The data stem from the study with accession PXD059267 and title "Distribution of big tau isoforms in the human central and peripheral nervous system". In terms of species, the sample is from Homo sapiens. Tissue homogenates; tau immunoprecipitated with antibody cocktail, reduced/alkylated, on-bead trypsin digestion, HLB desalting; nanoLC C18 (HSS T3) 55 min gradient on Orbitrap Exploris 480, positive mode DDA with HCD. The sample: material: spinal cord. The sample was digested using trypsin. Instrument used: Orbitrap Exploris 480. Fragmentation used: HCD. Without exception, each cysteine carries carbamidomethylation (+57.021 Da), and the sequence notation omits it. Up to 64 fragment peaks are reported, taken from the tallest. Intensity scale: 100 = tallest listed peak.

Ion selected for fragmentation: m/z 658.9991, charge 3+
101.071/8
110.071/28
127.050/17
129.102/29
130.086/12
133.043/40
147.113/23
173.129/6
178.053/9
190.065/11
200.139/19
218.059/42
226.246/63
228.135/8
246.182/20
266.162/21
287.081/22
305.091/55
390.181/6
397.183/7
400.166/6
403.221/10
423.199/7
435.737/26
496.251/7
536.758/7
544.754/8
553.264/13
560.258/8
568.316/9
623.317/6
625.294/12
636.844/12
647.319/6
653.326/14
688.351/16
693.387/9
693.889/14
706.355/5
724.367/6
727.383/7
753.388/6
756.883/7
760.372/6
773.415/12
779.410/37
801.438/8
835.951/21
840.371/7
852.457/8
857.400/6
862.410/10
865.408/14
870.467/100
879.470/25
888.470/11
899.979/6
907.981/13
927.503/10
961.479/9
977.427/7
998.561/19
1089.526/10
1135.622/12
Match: CGSLGN[+0.9840]IHHKPGGGQVEVK
Confidence: probable, 95%
Modified residues: deamidation on N6; Elemental formula: C83H135N27O27S; Theoretical neutral mass: 1973.9741 Da; Precursor error: +0.7 ppm; Explained intensity: 74%; Bond coverage: 12 of 18; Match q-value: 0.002; Source protein: Microtubule-associated protein tau (MAPT, P10636); Residues: 639-657; Taxon: Homo sapiens; Measured neutral mass: 1973.975 Da
What each peak is: imm Q at 101.071, imm H at 110.071, y1-H2O at 129.102, y1-NH3 at 130.086, a1 at 133.043, y1 at 147.113, a2 at 190.065, QV-CO internal at 200.139, b2 at 218.059, QV internal at 228.135, y2 at 246.182, HK internal at 266.162, b3-H2O at 287.081, b3 at 305.091, PGGGQ internal at 397.183, b4-H2O at 400.166, HHK internal at 403.221, GN[+0.9840]IH internal at 423.199, y9++ at 435.737, PGGGQV internal at 496.251, b10-NH3++ at 544.754, b10++ at 553.264, y11++ at 568.316, y12++ at 636.844, parent-NH3+++ at 653.326, y13++ at 693.387, y13++ iso1 at 693.889, y8 at 773.415, y15++ at 779.410, y16++ at 835.951, b8 at 840.371, y9-H2O at 852.457, b17++ at 865.408, y9 at 870.467, y17++ at 879.470, y18++ at 907.981, b9 at 977.427, y10 at 998.561, y11 at 1135.622